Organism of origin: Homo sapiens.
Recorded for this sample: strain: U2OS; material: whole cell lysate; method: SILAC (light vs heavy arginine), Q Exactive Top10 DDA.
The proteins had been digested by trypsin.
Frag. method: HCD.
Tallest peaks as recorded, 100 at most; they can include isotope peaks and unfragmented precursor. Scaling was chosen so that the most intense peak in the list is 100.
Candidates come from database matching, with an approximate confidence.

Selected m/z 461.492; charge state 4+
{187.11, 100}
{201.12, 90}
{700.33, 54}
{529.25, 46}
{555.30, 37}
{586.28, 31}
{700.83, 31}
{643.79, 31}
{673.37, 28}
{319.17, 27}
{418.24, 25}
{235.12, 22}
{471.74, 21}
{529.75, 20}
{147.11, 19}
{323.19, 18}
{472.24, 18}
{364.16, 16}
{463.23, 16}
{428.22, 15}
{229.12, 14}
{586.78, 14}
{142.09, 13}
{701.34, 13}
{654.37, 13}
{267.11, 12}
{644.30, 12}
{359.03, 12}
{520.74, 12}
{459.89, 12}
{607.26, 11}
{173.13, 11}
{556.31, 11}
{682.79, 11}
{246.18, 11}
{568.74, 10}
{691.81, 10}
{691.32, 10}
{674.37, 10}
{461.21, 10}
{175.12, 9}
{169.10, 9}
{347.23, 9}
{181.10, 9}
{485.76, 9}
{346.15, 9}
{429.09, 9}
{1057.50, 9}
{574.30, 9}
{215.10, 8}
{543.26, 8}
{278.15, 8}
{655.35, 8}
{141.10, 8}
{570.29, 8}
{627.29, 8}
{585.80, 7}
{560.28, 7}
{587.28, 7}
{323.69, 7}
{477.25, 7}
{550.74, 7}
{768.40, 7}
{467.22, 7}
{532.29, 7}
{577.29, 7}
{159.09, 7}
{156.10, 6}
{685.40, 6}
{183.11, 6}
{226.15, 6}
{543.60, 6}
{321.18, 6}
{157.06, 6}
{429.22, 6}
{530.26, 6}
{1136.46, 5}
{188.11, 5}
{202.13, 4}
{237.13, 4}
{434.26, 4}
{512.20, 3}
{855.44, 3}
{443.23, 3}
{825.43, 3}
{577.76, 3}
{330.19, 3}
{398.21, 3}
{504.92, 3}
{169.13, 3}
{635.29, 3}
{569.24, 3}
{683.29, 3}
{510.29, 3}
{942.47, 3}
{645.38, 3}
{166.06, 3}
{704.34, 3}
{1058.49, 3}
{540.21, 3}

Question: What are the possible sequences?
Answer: IPHEPVIN[Deamidated]SSNVHVGSR - 0.99

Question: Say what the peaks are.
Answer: 175.12 = y(1); 278.15 = y(5)^2+; 319.17 = y(3); 330.19 = b(3)-H2O; 346.15 = internal PHE-H2O; 364.16 = internal PHE; 418.24 = y(4); 428.22 = y(8)^2+; 461.21 = internal PHEP; 463.23 = y(9)-NH3^2+; 471.74 = y(9)^2+; 472.24 = y(9)^2+ isotope; 477.25 = b(4); 485.76 = b(9)-H2O^2+; 520.74 = y(10)-NH3^2+; 529.25 = y(10)^2+; 529.75 = y(10)^2+ isotope; 530.26 = y(10)^2+ 2nd isotope; 555.30 = y(5); 556.31 = y(5) isotope; 574.30 = b(5); 577.29 = y(16)^3+; 585.80 = y(11)^2+; 654.37 = y(6); 655.35 = b(6)-H2O; 673.37 = b(6); 674.37 = b(6) isotope; 768.40 = y(7); 855.44 = y(8); 942.47 = y(9); 1057.50 = y(10)